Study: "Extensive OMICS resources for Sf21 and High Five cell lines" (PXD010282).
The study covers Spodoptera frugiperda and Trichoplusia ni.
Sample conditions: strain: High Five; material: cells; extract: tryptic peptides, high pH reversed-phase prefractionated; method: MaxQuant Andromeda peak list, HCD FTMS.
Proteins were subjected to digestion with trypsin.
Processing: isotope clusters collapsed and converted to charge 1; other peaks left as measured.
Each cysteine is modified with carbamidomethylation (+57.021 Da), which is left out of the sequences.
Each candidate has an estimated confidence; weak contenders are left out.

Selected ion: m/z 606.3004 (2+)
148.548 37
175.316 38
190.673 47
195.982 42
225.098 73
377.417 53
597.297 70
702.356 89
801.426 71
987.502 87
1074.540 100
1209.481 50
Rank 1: HSWVEAGAAAGR
Conf.: high
Alternative assignments: n/a
Modifications: none | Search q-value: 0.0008 | Protein match: Protein EFR3 homolog cmp44E isoform X1 (LOC113493743, A0A7E5VGU1) | Position in protein: 698-709 | Neutral mass: 1210.586 Da | Stretches of unproven order: E5-R12
Marked peaks:
148.548 37 n/a
175.316 38 n/a
190.673 47 n/a
195.982 42 n/a
225.098 73 b2
377.417 53 n/a
597.297 70 p-H2O^2
702.356 89 y8
801.426 71 y9
987.502 87 y10
1074.540 100 y11
1209.481 50 n/a